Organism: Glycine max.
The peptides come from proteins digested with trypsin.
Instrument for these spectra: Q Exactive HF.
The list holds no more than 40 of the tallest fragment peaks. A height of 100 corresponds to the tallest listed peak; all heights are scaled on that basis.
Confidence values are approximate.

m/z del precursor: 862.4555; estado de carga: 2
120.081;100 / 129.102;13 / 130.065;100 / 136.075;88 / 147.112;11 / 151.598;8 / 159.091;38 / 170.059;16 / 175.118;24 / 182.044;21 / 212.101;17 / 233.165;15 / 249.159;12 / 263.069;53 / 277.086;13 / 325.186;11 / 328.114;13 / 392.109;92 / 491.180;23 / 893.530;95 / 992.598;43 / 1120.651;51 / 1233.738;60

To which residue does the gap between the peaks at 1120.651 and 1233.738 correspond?
The step is 113.087; leucine or isoleucine (L/I) has residue mass 113.084 and matches it.

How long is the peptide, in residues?
Residues: 14.

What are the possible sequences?
DM[+15.9949]EVIQVPTFLFIR
Probability correct: 99%
Other possibilities: none in contention

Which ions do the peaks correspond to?
120.081 imm(F)
893.530 y7
392.109 b3
1233.738 y10
263.069 b2
1120.651 y9
992.598 y8
175.118 y1
491.180 b4
328.114 b3-CH4SO
277.086 internal M[+15.9949]E
325.186 internal QVP

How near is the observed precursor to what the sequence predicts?
The calculated m/z is 862.4580, so the error is -2.9 ppm.

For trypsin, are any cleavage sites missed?
None were missed.

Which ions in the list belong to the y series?
y1, y7, y8, y9 and y10.